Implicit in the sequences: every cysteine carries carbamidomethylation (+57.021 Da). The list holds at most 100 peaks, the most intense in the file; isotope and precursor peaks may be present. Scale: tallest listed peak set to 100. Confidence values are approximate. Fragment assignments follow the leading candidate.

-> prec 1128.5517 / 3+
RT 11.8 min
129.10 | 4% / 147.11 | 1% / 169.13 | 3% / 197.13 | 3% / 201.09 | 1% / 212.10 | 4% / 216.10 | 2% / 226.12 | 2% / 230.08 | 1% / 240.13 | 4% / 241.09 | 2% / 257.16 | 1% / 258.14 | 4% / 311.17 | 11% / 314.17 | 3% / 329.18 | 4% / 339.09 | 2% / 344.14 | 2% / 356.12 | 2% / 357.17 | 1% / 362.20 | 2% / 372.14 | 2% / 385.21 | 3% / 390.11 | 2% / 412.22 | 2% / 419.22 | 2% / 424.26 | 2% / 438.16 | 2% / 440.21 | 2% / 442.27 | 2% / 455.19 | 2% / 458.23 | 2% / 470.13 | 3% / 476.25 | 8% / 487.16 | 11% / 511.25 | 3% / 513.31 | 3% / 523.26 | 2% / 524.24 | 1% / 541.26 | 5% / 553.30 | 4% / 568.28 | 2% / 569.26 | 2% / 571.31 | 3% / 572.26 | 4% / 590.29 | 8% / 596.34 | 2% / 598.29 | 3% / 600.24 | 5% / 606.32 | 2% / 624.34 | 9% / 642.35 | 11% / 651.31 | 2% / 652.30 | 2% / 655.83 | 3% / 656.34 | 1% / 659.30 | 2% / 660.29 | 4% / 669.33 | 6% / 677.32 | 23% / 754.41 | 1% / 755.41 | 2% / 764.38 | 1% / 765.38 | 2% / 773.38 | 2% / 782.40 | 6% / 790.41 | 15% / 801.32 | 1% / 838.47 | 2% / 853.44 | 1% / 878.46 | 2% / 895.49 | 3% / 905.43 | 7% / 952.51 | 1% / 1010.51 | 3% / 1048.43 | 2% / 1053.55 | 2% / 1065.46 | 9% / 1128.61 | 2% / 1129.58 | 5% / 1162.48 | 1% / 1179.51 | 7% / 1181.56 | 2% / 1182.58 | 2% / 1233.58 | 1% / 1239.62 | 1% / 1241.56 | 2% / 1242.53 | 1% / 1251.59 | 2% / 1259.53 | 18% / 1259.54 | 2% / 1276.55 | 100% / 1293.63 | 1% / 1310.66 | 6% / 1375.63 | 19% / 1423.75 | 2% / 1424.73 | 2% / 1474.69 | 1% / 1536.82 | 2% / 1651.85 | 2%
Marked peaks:
* 147.11 = y(1)
* 362.20 = y(3)
* 419.22 = y(4)
* 476.25 = y(5)
* 590.29 = y(6)
* 677.32 = y(7)
* 790.41 = y(8)
* 905.43 = y(9)
* 1065.46 = y(10)
* 1179.51 = y(11)
* 1276.55 = y(12)
* 1375.63 = y(13)
* 1474.69 = y(14)
* 258.14 = b(2)
* 329.18 = b(3)
* 458.23 = b(4)
* 571.31 = b(5)
* 642.35 = b(6)
* 838.47 = b(8)
* 952.51 = b(9)
* 1053.55 = b(10)
* 1182.58 = b(11)
* 1239.62 = b(12)
* 1310.66 = b(13)
* 655.83 = b(13)++
* 1423.75 = b(14)
* 1536.82 = b(15)
* 1651.85 = b(16)
* 129.10 = y(1)-H2O
* 257.16 = y(2)-H2O
* 659.30 = y(7)-H2O
* 660.29 = y(7)-NH3
* 773.38 = y(8)-NH3
* 1048.43 = y(10)-NH3
* 1162.48 = y(11)-NH3
* 1259.53 = y(12)-NH3
* 240.13 = b(2)-H2O
* 311.17 = b(3)-H2O
* 440.21 = b(4)-H2O
* 553.30 = b(5)-H2O
* 624.34 = b(6)-H2O
* 1293.63 = b(13)-NH3
* 169.13 = internal-PV-CO
* 197.13 = internal-PV
* 201.09 = internal-AE
* 212.10 = internal-PN
* 216.10 = internal-NT
* 230.08 = internal-DN
* 314.17 = internal-AEL
* 372.14 = internal-PNC
* 385.21 = internal-AELA
* 390.11 = internal-NCD
* 412.22 = internal-PVNT
* 442.27 = internal-KAEL
* 487.16 = internal-PNCD
* 541.26 = internal-PVNTE
* 600.24 = internal-PNCDI
Candidate: EKAELAPVNTEGALLDNGSVVPNCDISNGGSQK
Estimated confidence: 0.99
Runners-up: n/a
Modifications: only the fixed ones | Molecular formula: C140H231N41O54S | Monoisotopic mass: 3382.6311 Da | Mass error: +0.6 ppm | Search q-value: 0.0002 | Precursor neutral mass: 3382.633 Da | Order taken from the database: E1-K2, P7-V8, N17-S19, S31-Q32

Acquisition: The sample was digested using trypsin. For these measurements the instrument was Orbitrap Fusion Lumos.